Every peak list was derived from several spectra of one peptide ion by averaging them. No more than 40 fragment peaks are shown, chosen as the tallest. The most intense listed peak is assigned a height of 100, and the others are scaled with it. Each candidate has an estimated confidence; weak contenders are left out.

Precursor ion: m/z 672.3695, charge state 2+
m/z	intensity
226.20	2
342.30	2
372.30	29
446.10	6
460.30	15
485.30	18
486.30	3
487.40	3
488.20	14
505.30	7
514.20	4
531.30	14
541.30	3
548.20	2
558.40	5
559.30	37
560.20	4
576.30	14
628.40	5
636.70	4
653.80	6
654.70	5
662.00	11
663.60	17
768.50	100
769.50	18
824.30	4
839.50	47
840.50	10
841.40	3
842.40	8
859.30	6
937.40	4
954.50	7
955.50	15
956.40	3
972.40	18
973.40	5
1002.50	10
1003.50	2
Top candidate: LGGNYAPSVLPQK (prob. 99%)
Formula: C61H98N16O18
Matched intensity: 81%
Order not shown by the fragments: L1-N4, P7-V9, P11-K13
Fragment annotation: 372.30 (y3); 485.30 (y4); 768.50 (y7); 839.50 (y8); 1002.50 (y9); 342.30 (b4); 505.30 (b5); 576.30 (b6); 859.30 (b9); 972.40 (b10); 488.20 (b5-NH3); 558.40 (b6-H2O); 842.40 (b9-NH3); 954.50 (b10-H2O); 955.50 (b10-NH3); 548.20 (a6); 559.30 (y10 2+ or b6-NH3); 663.60 (parent-H2O 2+); 486.30 (y4 iso1); 769.50 (y7 iso1); 840.50 (y8 iso1); 956.40 (b10-NH3 iso1); 973.40 (b10 iso1); 1003.50 (y9 iso1)

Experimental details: The sample was prepared from Schizosaccharomyces pombe. Note that fragmentation was by CID. The fragment scans are low resolution (about ±0.5 m/z).